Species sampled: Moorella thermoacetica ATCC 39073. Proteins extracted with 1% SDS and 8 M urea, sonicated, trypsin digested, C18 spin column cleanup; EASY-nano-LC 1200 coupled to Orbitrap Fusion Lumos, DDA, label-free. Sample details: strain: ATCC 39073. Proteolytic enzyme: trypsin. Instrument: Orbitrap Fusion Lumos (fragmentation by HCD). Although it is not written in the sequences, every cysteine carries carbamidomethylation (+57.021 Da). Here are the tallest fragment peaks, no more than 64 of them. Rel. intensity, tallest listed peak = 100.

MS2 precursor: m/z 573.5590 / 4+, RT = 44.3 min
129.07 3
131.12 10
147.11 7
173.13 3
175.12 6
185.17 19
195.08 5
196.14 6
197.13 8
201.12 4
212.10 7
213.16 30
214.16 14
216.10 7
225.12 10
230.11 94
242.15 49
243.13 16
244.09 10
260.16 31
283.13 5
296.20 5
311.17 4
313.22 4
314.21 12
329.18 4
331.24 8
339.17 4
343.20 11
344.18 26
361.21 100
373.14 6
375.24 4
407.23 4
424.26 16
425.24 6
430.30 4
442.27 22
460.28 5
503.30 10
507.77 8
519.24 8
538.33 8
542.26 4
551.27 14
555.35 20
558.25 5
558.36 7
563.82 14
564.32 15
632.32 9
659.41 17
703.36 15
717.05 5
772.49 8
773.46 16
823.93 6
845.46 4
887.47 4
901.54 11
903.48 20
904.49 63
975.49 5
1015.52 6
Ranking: {"AATTGHLVLTTLHTNDAAGAVTR": "strong"}
Formula: C97H163N31O33 | Monoisotopic mass: 2290.2030 Da | Precursor mass error: +1.7 ppm | Bond coverage: 6 of 22
Marked peaks: 175.12 y1, 375.24 y3, 503.30 y5, 975.49 y10, 717.05 y21^3+, 823.93 b16^2+
Probably co-isolated: QISLAIDQEK (2+, m/z 572.81): 147.11 y1, 242.15 b2, 329.18 b3, 442.27 b4, 519.24 y4, 632.32 y5, 703.36 y6, 903.48 y8